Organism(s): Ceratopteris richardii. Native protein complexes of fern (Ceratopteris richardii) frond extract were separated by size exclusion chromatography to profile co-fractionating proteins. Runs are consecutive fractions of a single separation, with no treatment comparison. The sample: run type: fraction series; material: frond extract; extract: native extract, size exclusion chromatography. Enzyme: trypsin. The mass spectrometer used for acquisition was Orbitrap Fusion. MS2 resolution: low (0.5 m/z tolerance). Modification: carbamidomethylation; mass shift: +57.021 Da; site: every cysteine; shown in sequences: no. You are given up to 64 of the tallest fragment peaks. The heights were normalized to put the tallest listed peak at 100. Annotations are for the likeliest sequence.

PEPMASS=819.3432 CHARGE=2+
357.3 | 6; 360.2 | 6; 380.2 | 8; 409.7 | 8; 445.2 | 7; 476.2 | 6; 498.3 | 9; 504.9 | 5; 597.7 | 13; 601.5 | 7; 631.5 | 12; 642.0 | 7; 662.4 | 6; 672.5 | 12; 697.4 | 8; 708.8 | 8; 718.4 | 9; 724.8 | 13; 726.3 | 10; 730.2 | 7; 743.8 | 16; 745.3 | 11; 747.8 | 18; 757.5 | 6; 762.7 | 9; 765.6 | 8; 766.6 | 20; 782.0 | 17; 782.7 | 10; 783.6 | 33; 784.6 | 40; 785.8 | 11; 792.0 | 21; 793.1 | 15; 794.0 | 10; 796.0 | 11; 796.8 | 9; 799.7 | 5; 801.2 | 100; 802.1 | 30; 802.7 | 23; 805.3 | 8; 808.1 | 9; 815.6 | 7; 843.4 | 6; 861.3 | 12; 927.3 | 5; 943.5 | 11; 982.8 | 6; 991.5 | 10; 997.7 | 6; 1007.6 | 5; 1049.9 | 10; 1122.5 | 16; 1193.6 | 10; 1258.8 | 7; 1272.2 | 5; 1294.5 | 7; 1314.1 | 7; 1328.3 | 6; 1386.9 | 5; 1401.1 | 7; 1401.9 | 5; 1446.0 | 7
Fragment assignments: 1122.5 is y10; 1193.6 is y11; 726.3 is y13^2; 445.2 is b4; 861.3 is b8; 782.0 is y14-H2O^2; 498.3 is b5-H2O; 843.4 is b8-H2O
Peptide: GEEEASEEESGTEVR, probability 0.90
Modifications: none | Chemical formula: C63H100N18O33 | Precursor mass error: +1.1 ppm | Explained intensity: 11% | Cleavages seen: 4 of 14 | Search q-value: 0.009 | From protein: Cupin type-1 domain-containing protein (KP509_37G066000, A0A8T2Q8U5) | Precursor neutral mass: 1636.672 Da